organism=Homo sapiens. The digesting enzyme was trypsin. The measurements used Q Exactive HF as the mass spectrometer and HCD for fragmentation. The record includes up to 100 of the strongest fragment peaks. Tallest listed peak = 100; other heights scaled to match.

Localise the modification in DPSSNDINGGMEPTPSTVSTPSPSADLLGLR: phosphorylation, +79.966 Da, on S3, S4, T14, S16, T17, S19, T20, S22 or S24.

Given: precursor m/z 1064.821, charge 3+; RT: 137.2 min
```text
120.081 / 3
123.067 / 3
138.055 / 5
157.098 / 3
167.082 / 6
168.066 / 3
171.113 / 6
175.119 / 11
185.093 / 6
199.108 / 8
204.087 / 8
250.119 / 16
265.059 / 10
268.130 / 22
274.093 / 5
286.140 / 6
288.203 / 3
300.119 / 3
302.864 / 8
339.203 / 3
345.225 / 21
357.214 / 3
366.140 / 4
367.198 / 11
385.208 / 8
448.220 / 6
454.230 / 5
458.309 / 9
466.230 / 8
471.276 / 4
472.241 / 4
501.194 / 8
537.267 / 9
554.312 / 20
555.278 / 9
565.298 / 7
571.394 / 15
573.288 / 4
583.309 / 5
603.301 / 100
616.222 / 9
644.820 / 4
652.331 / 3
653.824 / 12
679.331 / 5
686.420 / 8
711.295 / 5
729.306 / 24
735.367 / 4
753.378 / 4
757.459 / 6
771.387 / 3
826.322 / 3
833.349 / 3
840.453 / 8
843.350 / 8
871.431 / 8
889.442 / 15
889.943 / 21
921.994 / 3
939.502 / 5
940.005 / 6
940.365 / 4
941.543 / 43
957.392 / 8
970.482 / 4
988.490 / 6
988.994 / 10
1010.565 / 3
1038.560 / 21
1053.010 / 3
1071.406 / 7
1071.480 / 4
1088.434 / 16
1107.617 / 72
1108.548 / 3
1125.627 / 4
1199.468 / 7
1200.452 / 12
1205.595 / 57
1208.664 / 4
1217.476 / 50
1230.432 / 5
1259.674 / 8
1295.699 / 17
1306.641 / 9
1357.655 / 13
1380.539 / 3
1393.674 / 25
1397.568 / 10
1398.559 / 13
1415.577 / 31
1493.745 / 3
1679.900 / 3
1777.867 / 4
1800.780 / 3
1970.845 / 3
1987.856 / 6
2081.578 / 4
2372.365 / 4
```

The site is S22: DPSSNDINGGMEPTPSTVSTPS[+79.9663]PSADLLGLR. Take y11^2+ at 603.301, y11 at 1205.595 and b20 at 1987.856: this evidence fits S22 and not T20. Modification at S22 explains y9^2+ at 471.276 and y9 at 941.543; modification at S24 does not. y11^2+ at 603.301, y12^2+ at 653.824 and y11 at 1205.595 will fit S22 but will not fit S19.

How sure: 0.99
Fragment annotation: y1 = 175.119, y2 = 288.203, y3 = 345.225, y4 = 458.309, y5 = 571.394, y6 = 686.420, y7 = 757.459, y9 = 941.543, y9^2+ = 471.276, y10 = 1108.548, y11 = 1205.595, y11^2+ = 603.301, y12 = 1306.641, y12^2+ = 653.824, y13 = 1393.674, y17 = 1777.867, y17^2+ = 889.442, y19^2+ = 988.490, y20^2+ = 1053.010, b3 = 300.119, b5 = 501.194, b6 = 616.222, b7 = 729.306, b8 = 843.350, b10 = 957.392, b11 = 1088.434, b12 = 1217.476, b14 = 1415.577, b20 = 1987.856, y10-98 = 1010.565, y11-98 = 1107.617, y11-98^2+ = 554.312, y12-98 = 1208.664, y12-18^2+ = 644.820, y13-98 = 1295.699, y17-98 = 1679.900, y17-98^2+ = 840.453, y19-98^2+ = 939.502, b7-18 = 711.295, b8-17 = 826.322, b10-17 = 940.365, b11-17 = 1071.406, b12-18 = 1199.468, b12-17 = 1200.452, b14-18 = 1397.568, b14-17 = 1398.559, b20-17 = 1970.845, a2 = 185.093, int LG = 171.113, int PT = 199.108, int PS[+79.9663] = 265.059, int TPS-18 = 268.130, int TPS = 286.140, int PSTV = 385.208, int PSTVS = 472.241, int PSTVST = 573.288, int PTPSTV = 583.309, y17^2+ M+1 = 889.943, y19-98^2+ M+1 = 940.005, y19^2+ M+1 = 988.994